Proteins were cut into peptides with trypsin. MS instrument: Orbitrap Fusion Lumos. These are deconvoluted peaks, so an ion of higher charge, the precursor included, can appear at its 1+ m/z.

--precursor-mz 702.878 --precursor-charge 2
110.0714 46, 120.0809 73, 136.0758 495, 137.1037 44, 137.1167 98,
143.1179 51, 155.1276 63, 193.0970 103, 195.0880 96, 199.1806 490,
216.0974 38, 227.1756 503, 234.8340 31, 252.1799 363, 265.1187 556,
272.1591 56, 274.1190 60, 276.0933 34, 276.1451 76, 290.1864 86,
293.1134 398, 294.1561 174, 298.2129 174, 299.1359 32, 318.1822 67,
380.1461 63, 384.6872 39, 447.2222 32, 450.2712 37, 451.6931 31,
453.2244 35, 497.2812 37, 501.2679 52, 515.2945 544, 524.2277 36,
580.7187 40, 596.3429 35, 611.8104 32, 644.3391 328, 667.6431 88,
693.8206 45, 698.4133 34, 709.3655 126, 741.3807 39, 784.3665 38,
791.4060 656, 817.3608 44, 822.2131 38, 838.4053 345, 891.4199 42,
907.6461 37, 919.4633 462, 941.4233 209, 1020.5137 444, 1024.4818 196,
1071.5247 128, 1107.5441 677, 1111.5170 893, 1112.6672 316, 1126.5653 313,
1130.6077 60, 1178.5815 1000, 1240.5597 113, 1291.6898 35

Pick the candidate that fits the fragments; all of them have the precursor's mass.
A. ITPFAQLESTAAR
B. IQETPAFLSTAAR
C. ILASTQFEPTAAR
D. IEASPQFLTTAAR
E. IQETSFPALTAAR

It is C, ILASTQFEPTAAR. Matched b and y fragment ions: 1 for A, 1 for B, 9 for C, 1 for D and 1 for E.

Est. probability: 99%
Fragment ions:
mz,ion
1178.5815,y11
1107.5441,y10
791.4060,y7
515.2945,y5
227.1756,b2
199.1806,a2
919.4633,y8
1020.5137,y9
644.3391,y6
298.2129,b3
120.0809,immonium F
272.1591,LAS internal
497.2812,y5-H2O
596.3429,b6-H2O